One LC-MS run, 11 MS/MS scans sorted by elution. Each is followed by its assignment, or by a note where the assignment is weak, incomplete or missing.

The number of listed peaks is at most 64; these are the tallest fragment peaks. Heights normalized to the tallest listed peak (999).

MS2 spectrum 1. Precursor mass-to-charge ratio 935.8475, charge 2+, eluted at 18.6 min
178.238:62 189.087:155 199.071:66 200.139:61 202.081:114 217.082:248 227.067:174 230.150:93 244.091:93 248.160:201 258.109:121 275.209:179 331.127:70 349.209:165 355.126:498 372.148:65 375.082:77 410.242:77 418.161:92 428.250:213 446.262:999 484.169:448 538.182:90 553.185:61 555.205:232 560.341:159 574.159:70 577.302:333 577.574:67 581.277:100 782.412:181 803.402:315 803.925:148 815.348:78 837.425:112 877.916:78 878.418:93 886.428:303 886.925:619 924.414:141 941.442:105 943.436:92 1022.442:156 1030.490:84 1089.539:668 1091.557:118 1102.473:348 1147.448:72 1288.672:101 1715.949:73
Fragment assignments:
189.09,a2
199.07,b2-18
217.08,b2
230.15,y2-18
248.16,y2
331.13,b3
349.21,y3
418.16,b4
428.25,y4-18
446.26,y4
577.30,y5
803.40,y7
Potential peptides: {"SENSS[+79.9663]TQSS[+79.9663]PEMPTTK": "less likely", "SENSSTQS[+79.9663]S[+79.9663]PEMPTTK": "less likely", "SENSST[+79.9663]QSS[+79.9663]PEMPTTK": "less likely", "SENSS[+79.9663]TQS[+79.9663]SPEMPTTK": "less likely"}
Protein match: Rap1 GTPase-activating protein 1 (Rap1gap, A2ALS5); Organism: Mus musculus

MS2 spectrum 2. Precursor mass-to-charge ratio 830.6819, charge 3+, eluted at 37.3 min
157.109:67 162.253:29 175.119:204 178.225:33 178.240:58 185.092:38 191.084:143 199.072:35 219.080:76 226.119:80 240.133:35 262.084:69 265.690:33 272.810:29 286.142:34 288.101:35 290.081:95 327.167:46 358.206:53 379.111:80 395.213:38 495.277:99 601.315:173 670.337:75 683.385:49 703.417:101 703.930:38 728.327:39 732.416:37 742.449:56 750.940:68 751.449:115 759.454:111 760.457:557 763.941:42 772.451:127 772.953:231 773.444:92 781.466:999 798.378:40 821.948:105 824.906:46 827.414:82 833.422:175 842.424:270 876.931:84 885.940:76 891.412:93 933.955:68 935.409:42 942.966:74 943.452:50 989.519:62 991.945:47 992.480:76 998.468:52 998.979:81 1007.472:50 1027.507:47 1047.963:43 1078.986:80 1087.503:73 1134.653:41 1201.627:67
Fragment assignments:
157.11,y1-18
175.12,y1
191.08,a2
219.08,b2
327.17,PQT internal
379.11,b3
395.21,y6(2+)
495.28,y8(2+)
601.32,y10(2+)
728.33,y12(2+)
842.42,y15-98(2+)
885.94,y16-98(2+)
891.41,y15(2+)
942.97,y17-98(2+)
989.52,y8
991.95,y17(2+)
1007.47,y18-98(2+)
1047.96,y18-17(2+)
1087.50,y19-98(2+)
1201.63,y10
Potential peptides: {"SMC[+57.0215]ENSPQTSS[+79.9663]PDLSSEELRR": "more likely than not", "SMC[+57.0215]ENSPQTS[+79.9663]SPDLSSEELRR": "less likely"}
Protein match: Ataxin-3 (Atxn3, Q9CVD2); Organism: Mus musculus

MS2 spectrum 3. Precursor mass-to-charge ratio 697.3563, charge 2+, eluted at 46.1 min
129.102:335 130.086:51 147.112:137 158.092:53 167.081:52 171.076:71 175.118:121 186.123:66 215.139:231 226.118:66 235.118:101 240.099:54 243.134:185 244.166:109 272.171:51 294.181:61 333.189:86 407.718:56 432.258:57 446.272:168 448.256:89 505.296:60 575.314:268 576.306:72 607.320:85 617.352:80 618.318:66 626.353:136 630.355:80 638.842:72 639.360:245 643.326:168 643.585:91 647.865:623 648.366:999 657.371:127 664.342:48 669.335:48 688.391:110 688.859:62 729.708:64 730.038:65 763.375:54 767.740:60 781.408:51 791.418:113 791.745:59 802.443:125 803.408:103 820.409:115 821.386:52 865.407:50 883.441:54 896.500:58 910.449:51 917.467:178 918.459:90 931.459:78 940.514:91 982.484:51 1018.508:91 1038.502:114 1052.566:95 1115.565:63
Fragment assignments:
129.10,y1-18
130.09,y1-17
147.11,y1
215.14,a2
243.13,b2
244.17,y2
575.31,b11-98(2+)
576.31,y10(2+)
648.37,precursor-98(2+)
763.38,y6-18
781.41,y6
910.45,y7
940.51,y9-98
1038.50,y9
1052.57,b10-98
Potential peptides: {"ELLGAELRTS[+79.9663]PK": "about even", "ELLGAELRT[+79.9663]SPK": "less likely"}
Protein match: Arf-GAP with GTPase, ANK repeat and PH domain-containing protein 2 (Agap2, Q3UHD9); Organism: Mus musculus

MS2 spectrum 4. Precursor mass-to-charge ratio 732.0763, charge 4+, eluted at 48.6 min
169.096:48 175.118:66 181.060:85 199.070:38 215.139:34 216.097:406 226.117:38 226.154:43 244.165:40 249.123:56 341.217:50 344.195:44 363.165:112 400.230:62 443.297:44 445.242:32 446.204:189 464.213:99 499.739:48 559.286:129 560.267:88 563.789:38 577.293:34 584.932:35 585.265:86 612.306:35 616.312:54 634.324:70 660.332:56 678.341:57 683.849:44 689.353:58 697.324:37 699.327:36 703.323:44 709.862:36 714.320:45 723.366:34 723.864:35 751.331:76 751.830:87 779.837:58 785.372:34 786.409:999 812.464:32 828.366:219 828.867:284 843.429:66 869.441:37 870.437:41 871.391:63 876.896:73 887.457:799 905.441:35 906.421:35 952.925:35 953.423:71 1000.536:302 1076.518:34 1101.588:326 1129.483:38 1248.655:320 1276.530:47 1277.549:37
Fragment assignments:
175.12,y1
226.15,b2
400.23,y3
560.27,y4
584.93,y15(3+)
697.32,y5
751.33,y12(2+)
751.83,y12(2+)+i
779.84,y13(2+)
828.37,y14(2+)
828.87,y14(2+)+i
871.39,y7
876.90,y15(2+)
887.46,b8-18
905.44,b8
1129.48,y9
1276.53,y10
Potential peptides: {"KPPAFYNSTS[+79.9663]PPGPQFEESSHC[+57.0215]PQR": "more likely than not", "KPPAFY[+79.9663]NSTSPPGPQFEESSHC[+57.0215]PQR": "less likely", "KPPAFYNST[+79.9663]SPPGPQFEESSHC[+57.0215]PQR": "less likely", "KPPAFYNS[+79.9663]TSPPGPQFEESSHC[+57.0215]PQR": "less likely"}
Protein match: Zinc finger CCCH domain-containing protein 6 (Zc3h6, Q8BYK8); Organism: Mus musculus
Probably co-isolated: SQFTITPGSEQIR [z=2] - b2 216.10, b3 363.17, b4 464.21, y7 786.41, y10 1101.59, y11 1248.66

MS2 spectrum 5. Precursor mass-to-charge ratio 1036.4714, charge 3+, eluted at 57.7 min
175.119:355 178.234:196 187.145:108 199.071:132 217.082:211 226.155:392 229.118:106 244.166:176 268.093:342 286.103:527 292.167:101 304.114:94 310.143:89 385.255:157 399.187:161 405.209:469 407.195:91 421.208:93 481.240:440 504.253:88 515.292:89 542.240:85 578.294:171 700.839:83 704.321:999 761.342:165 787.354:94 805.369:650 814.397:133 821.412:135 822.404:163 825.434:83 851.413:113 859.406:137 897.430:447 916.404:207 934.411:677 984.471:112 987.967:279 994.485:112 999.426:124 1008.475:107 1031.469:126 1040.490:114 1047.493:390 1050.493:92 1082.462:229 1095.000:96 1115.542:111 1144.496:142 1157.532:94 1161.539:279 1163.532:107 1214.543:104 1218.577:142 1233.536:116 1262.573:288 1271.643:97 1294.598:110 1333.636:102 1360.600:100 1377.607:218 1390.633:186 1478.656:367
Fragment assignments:
175.12,y1
199.07,b2-18
217.08,b2
226.16,PK internal
286.10,b3-18
292.17,PPP internal
304.11,b3
399.19,b4-18
405.21,y3
421.21,PPPE internal
704.32,y6
787.35,y7-18
805.37,y7
814.40,b8
897.43,b9-98
916.40,y8-18
934.41,y8
994.49,b10-98
1008.48,y18(2+)
1047.49,y9
1161.54,y10
1233.54,y22(2+)
1262.57,y11
1294.60,b24(2+)
1360.60,y12-17
1377.61,y12
1478.66,y13
Potential peptides: {"DTSLPKGDT[+79.9663]PPPETITDTNLETPSDTER": "almost certain"}
Intensity explained: 60%; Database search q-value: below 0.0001; Protein match: Capping protein inhibiting regulator of actin like (Cracdl, E9Q3M9); Organism: Mus musculus

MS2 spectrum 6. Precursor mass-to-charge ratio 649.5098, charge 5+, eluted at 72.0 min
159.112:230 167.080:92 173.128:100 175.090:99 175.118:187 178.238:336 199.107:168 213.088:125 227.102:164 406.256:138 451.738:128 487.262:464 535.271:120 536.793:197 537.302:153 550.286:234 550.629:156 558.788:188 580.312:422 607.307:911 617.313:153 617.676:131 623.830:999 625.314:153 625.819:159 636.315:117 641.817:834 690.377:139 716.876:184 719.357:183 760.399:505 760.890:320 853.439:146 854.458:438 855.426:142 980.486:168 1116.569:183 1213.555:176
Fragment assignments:
175.09,a2
175.12,y1
451.74,y9(2+)
487.26,y10(2+)
536.79,y11(2+)
580.31,y12(2+)
623.83,y13(2+)
716.88,y15(2+)
760.40,y16(2+)
Potential peptides: {"MAMGVSALTHS[+79.9663]PSSSSISSVSSVASSVGGRPSR": "about even", "MAMGVS[+79.9663]ALTHSPSSSSISSVSSVASSVGGRPSR": "less likely", "MAMGVSALTHSPS[+79.9663]SSSISSVSSVASSVGGRPSR": "less likely", "MAMGVSALTHSPSSS[+79.9663]SISSVSSVASSVGGRPSR": "less likely"}

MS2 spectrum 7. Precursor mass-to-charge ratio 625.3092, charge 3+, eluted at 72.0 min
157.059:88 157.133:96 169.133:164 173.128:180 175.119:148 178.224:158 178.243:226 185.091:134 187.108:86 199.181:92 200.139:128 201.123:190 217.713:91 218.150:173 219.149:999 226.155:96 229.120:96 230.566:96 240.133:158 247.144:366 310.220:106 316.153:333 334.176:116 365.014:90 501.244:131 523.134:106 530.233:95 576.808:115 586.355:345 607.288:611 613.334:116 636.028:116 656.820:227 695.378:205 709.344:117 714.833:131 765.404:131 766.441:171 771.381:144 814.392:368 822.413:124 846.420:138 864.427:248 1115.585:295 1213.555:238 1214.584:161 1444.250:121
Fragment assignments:
200.14,y2-18
201.12,y2-17
218.15,y2
219.15,a2
229.12,LD internal
247.14,b2
316.15,SLD internal
334.18,b3
501.24,y9(2+)
586.36,y6
607.29,y11(2+)
656.82,y12(2+)
765.40,y15-98(2+)
766.44,y8-98
814.39,y15(2+)
846.42,y8-18
864.43,y8
1115.59,y11-98
1213.56,y11
Potential peptides: {"VFSLDVPDHPT[+79.9663]PTGLAK": "almost certain"}
Intensity explained: 60%; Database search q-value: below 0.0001; Protein match: Protein phosphatase 1 regulatory subunit 29 (Elfn2, Q68FM6); Organism: Mus musculus

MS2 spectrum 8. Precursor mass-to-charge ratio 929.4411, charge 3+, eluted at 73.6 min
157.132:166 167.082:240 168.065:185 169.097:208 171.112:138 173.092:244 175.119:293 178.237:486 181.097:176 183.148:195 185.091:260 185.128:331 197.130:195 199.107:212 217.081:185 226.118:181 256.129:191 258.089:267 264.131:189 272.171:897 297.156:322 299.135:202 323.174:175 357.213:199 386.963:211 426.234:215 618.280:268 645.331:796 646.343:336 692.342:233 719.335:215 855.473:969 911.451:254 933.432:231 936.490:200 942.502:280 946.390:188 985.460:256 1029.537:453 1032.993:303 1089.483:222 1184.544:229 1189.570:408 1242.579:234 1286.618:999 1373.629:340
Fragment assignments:
157.13,a2
167.08,PS-18 internal
169.10,PA internal
171.11,TP-28 internal
173.09,AT internal
175.12,y1
181.10,TP-18 internal
185.09,PS internal
185.13,b2
199.11,TP internal
256.13,SPA internal
258.09,PC[+57.0215] internal
272.17,y2
297.16,PAQ internal
299.14,PNS internal
323.17,y5(2+)
357.21,b4
645.33,y5
855.47,y7
942.50,y8
1029.54,y9
1032.99,y19(2+)
1189.57,y10
1286.62,y11
Potential peptides: {"ALATPST[+79.9663]PPNSPAQSPC[+57.0215]SSPLPFEPR": "about even", "ALATPS[+79.9663]TPPNSPAQSPC[+57.0215]SSPLPFEPR": "less likely", "ALATPSTPPNS[+79.9663]PAQSPC[+57.0215]SSPLPFEPR": "less likely", "ALAT[+79.9663]PSTPPNSPAQSPC[+57.0215]SSPLPFEPR": "less likely"}
Protein match: Trafficking protein, kinesin binding 2 (Trak2, Q6P9N8); Organism: Mus musculus

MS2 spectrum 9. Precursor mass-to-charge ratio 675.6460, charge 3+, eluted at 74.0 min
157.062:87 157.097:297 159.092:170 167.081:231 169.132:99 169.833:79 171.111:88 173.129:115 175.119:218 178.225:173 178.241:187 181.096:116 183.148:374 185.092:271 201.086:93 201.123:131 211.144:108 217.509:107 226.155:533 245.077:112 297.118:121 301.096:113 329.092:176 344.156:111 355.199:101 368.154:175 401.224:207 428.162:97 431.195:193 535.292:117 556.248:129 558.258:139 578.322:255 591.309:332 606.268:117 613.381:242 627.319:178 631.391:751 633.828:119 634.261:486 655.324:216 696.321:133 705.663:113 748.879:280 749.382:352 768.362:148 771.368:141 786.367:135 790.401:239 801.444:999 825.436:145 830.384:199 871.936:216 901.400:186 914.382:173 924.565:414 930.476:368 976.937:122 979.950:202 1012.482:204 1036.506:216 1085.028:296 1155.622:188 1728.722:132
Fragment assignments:
157.10,a2
159.09,W immonium
167.08,b2-18
175.12,y1
185.09,b2
355.20,EPK internal
401.22,y6(2+)
431.20,b4-98
578.32,y9(2+)
591.31,y4
633.83,y10-18(2+)
696.32,PDEPKE internal
748.88,y12(2+)
749.38,y12(2+)+i
790.40,y13-98(2+)
801.44,y6
830.38,y13-18(2+)
871.94,y14-98(2+)
930.48,y7
1155.62,y9
Potential peptides: {"SPYT[+79.9663]PDEPKEPIWVMR": "almost certain"}
Intensity explained: 40%; Protein match: Amyloid-beta A4 precursor protein-binding family A member 1 (Apba1, B2RUJ5); Organism: Mus musculus

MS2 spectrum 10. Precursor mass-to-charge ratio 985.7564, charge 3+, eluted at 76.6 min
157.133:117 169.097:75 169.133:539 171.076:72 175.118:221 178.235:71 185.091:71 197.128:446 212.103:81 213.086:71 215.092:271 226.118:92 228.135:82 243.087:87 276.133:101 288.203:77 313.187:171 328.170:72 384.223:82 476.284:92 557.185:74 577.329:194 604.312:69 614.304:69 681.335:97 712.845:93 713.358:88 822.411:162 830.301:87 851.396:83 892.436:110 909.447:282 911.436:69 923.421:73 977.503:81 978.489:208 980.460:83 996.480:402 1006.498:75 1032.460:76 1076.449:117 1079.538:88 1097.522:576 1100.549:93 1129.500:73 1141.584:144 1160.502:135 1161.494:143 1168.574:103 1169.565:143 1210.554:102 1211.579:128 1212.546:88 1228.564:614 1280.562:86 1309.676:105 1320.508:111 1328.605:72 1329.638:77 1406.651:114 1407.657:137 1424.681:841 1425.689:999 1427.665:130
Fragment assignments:
157.13,a2
169.13,PV-28 internal
175.12,y1
197.13,PV internal
288.20,y2
313.19,b3
328.17,PVM internal
384.22,b4
476.28,y4
577.33,y5
604.31,b6
712.85,y13(2+)
822.41,y7
909.45,y8
996.48,y9
1097.52,y10
1210.55,y11-18
1228.56,y11
1320.51,b12-98
1407.66,y13-17
1424.68,y13
1425.69,y13+i
Potential peptides: {"AIQAGYS[+79.9663]QDDEC[+57.0215]IPVMTSSNMTSTIR": "almost certain"}
Intensity explained: 60%; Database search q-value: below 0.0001; Protein match: Disks large-associated protein 2 (Dlgap2, Q8BJ42); Organism: Mus musculus

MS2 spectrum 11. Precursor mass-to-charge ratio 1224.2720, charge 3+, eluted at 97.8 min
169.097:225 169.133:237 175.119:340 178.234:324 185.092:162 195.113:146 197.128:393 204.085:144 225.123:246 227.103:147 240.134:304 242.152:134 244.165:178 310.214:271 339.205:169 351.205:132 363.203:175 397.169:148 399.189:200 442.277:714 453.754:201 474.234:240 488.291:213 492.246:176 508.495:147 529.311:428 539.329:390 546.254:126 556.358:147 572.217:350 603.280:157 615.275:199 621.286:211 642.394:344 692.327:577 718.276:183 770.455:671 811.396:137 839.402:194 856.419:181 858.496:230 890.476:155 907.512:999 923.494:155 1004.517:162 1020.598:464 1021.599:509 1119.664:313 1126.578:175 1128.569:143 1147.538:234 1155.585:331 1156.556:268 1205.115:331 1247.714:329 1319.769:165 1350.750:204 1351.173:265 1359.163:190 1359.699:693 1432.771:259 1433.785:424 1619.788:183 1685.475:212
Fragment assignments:
175.12,y1
225.12,b2-17
242.15,b2
310.21,PVL internal
399.19,PTEA internal
442.28,y4
529.31,y5
546.25,PTEAF internal
642.39,y6
718.28,b6-18
770.46,y7
856.42,b8-98
890.48,y8-17
907.51,y8
1020.60,y9
1021.60,y9+i
1119.66,y10
1247.71,y11
Potential peptides: {"QLS[+79.9663]PTEAFPVLVGDMDNSGSLNAQVIHQLSPGLR": "more likely than not", "QLSPT[+79.9663]EAFPVLVGDMDNSGSLNAQVIHQLSPGLR": "less likely"}
Protein match: Mitochondrial import receptor subunit TOM40 homolog (Tomm40, Q9QYA2); Organism: Mus musculus

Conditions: Organism of origin: Mus musculus. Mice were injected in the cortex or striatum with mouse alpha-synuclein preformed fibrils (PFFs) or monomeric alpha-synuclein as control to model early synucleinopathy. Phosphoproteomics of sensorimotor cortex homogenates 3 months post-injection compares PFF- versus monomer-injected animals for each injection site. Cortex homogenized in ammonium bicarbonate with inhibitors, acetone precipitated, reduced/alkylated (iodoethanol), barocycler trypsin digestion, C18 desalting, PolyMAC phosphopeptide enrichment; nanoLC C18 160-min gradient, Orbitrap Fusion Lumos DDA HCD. Sample conditions: strain: C57; material: sensorimotor cortex homogenate; treatment: alpha-synuclein preformed fibrils; time: 3 months post-injection; extract: phosphopeptide enrichment (PolyMAC). Proteins were proteolysed with trypsin. Fragmentation: HCD; instrument: Orbitrap Fusion Lumos.